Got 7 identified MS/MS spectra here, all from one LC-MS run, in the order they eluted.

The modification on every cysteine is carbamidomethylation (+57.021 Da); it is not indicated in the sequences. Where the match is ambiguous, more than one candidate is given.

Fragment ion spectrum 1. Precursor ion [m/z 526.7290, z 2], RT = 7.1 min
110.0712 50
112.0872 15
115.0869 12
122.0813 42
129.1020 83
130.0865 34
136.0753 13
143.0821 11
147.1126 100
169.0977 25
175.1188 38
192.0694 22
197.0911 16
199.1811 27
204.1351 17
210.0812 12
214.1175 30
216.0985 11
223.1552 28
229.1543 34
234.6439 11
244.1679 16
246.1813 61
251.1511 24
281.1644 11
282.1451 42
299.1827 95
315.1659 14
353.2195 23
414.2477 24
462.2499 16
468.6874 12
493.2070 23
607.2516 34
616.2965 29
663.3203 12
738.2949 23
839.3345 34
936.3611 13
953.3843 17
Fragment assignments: 147.1126 -> y1; 129.1020 -> y1-H2O; 839.3345 -> y7; 130.0865 -> y1-NH3; 607.2516 -> y5; 214.1175 -> b2; 738.2949 -> y6; 493.2070 -> y4; 953.3843 -> y8; 204.1351 -> y2; 197.0911 -> b2-NH3; 315.1659 -> b3; 936.3611 -> y8-NH3; 468.6874 -> y8-NH3^2+
Proposed peptides: {"VNTMNCEGK": 0.99}
Modified residues: only the fixed ones | Error: +0.7 ppm | Intensity explained: 39% | Residues whose order the peaks leave open: C6-E7

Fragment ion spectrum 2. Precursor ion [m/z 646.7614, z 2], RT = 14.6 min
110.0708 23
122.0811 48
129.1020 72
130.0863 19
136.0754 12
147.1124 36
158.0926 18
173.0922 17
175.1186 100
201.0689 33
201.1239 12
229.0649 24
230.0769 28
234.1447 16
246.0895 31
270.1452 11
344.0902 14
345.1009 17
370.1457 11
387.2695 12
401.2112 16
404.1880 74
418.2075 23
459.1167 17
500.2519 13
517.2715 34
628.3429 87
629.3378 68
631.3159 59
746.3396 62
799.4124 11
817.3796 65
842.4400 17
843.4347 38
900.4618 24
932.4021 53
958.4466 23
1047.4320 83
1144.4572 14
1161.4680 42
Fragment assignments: 175.1186 -> y1; 1047.4320 -> y10; 404.1880 -> y4; 817.3796 -> y8; 746.3396 -> y7; 631.3159 -> y6; 932.4021 -> y9; 1161.4680 -> y11; 517.2715 -> y5; 246.0895 -> b2; 230.0769 -> internal-ND; 229.0649 -> b2-NH3; 158.0926 -> y1-NH3; 459.1167 -> b4-NH3; 345.1009 -> internal-NDD; 344.0902 -> b3-NH3; 1144.4572 -> y11-NH3; 500.2519 -> y5-NH3
Proposed peptides: {"MNDDADNLGGDR": 0.99}
Modified residues: none | Error: -1.3 ppm | Intensity explained: 54% | Residues whose order the peaks leave open: G9-D11

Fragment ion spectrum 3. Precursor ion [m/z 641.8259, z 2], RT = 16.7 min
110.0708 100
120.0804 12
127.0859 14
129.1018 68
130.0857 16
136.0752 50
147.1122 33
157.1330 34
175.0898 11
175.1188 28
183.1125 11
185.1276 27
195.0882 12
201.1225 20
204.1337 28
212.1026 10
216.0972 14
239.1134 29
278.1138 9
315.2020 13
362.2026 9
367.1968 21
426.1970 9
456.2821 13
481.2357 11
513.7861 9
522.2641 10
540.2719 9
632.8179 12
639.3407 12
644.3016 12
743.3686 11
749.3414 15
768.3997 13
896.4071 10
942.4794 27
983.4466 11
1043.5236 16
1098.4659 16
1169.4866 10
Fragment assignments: 110.0708 -> Imm-H; 129.1018 -> y1-H2O; 136.0752 -> Imm-Y; 147.1122 -> y1; 239.1134 -> b2; 204.1337 -> y2; 367.1968 -> y3; 201.1225 -> internal-TV; 130.0857 -> y1-NH3; 632.8179 -> p-H2O^2+; 639.3407 -> b6; 644.3016 -> y5; 481.2357 -> y4; 743.3686 -> y6; 183.1125 -> internal-TV-H2O; 522.2641 -> b5-H2O; 540.2719 -> b5; 278.1138 -> internal-YN
Proposed peptides: {"HTTTVVYNYGK": 0.99}
Modified residues: none | Error: +1.5 ppm | Intensity explained: 58% | Residues whose order the peaks leave open: H1-T2, T3-V5

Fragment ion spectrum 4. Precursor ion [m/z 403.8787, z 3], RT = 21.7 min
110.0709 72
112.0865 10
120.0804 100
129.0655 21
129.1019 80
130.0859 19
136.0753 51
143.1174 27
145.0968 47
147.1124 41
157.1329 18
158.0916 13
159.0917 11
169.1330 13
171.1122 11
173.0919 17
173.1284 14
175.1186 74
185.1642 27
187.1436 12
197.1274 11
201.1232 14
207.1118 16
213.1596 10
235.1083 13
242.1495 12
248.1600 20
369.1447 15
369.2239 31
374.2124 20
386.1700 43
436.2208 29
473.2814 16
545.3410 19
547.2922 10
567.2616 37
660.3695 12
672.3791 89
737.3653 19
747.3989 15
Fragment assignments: 175.1186 -> y1; 136.0753 -> Imm-Y; 374.2124 -> y6^2+; 545.3410 -> y4; 747.3989 -> y6; 158.0916 -> y1-NH3; 660.3695 -> y5; 112.0865 -> Imm-R-NH3
Proposed peptides: {"EYGISDRTLR": 0.90}
Modified residues: none | Error: -0.6 ppm | Intensity explained: 19% | Residues whose order the peaks leave open: E1-I4, R7-L9

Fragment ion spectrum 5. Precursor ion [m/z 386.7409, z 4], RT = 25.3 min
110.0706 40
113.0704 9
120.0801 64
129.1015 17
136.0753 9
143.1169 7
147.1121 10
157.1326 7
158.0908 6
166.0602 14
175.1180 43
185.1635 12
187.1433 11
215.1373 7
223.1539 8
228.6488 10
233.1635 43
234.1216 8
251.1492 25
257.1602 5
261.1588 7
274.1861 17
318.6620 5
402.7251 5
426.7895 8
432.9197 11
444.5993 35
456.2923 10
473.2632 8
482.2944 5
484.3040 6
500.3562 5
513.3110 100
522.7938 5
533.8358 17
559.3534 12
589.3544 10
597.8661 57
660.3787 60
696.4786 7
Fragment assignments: 597.8661 -> y10^2+; 175.1180 -> y1; 110.0706 -> Imm-H; 444.5993 -> y11^3+; 274.1861 -> y2; 533.8358 -> y9^2+; 185.1635 -> a2; 589.3544 -> y10-NH3^2+; 426.7895 -> y7^2+; 473.2632 -> b8^2+; 696.4786 -> y6; 484.3040 -> y8^2+; 158.0908 -> y1-NH3; 500.3562 -> y4; 257.1602 -> y2-NH3; 522.7938 -> b9^2+; 482.2944 -> y12^3+
Proposed peptides: {"VLHQVDRPVLIVR": 0.99}
Modified residues: none | Error: -0.9 ppm | Intensity explained: 38% | Residues whose order the peaks leave open: none

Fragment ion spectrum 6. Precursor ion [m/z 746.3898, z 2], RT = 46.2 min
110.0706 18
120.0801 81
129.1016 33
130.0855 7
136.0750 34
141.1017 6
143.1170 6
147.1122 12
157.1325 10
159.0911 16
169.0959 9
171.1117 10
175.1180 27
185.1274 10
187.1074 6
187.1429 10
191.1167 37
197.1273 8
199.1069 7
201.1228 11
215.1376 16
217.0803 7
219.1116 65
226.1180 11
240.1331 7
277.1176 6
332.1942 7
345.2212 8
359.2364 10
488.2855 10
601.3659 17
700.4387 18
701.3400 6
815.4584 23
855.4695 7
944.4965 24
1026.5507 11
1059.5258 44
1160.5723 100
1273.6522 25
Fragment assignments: 1160.5723 -> y10; 120.0801 -> Imm-F; 219.1116 -> b2; 1059.5258 -> y9; 191.1167 -> a2; 175.1180 -> y1; 1273.6522 -> y11; 944.4965 -> y8; 815.4584 -> y7; 700.4387 -> y6; 601.3659 -> y5; 215.1376 -> internal-IT; 157.1325 -> internal-AI-CO; 488.2855 -> y4; 359.2364 -> y3; 187.1429 -> internal-IT-CO; 185.1274 -> internal-AI; 197.1273 -> internal-IT-H2O; 332.1942 -> b3; 217.0803 -> internal-TD
Proposed peptides: {"FAITDEDVIELAR": 0.99}
Modified residues: none | Error: +2.3 ppm | Intensity explained: 70% | Residues whose order the peaks leave open: F1-A2, L11-A12

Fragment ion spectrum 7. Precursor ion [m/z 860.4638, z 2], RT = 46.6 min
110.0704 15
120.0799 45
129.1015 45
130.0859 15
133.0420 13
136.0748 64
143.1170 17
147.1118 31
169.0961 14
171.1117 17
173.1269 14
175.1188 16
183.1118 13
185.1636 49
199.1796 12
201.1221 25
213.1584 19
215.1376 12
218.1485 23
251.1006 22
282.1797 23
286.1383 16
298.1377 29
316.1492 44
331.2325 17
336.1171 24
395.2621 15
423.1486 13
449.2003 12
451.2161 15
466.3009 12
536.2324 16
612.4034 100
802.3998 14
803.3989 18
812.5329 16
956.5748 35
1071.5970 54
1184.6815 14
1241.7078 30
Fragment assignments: 612.4034 -> y6; 136.0748 -> Imm-Y; 1071.5970 -> y11; 129.1015 -> y1-H2O; 316.1492 -> b3; 956.5748 -> y10; 147.1118 -> y1; 1241.7078 -> y13; 298.1377 -> b3-H2O; 201.1221 -> b2; 336.1171 -> internal-DYG; 218.1485 -> y2; 282.1797 -> internal-IPA; 171.1117 -> internal-GL; 143.1170 -> internal-GL-CO; 331.2325 -> y3; 286.1383 -> internal-GLD; 536.2324 -> b5; 130.0859 -> y1-NH3; 395.2621 -> internal-IPAL; 173.1269 -> a2; 1184.6815 -> y12; 169.0961 -> internal-PA; 423.1486 -> internal-SDYG; 183.1118 -> b2-H2O; 466.3009 -> internal-PALLA; 449.2003 -> internal-DYGL
Proposed peptides: {"LSDYGLDGSSIPALLAK": 0.99}
Modified residues: none | Error: +2.3 ppm | Intensity explained: 73% | Residues whose order the peaks leave open: L1-S2, G8-I11, P12-L14

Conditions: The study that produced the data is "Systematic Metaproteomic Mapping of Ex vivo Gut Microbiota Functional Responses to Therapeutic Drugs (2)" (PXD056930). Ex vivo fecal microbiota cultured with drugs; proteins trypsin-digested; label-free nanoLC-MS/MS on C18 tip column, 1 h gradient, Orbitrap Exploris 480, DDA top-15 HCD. Sample details: organism: human gut metagenome; material: feces (ex vivo cultured gut microbiota). Protein cleavage by trypsin. The peptide ions were fragmented by HCD; the mass spectrometer was Orbitrap Exploris 480.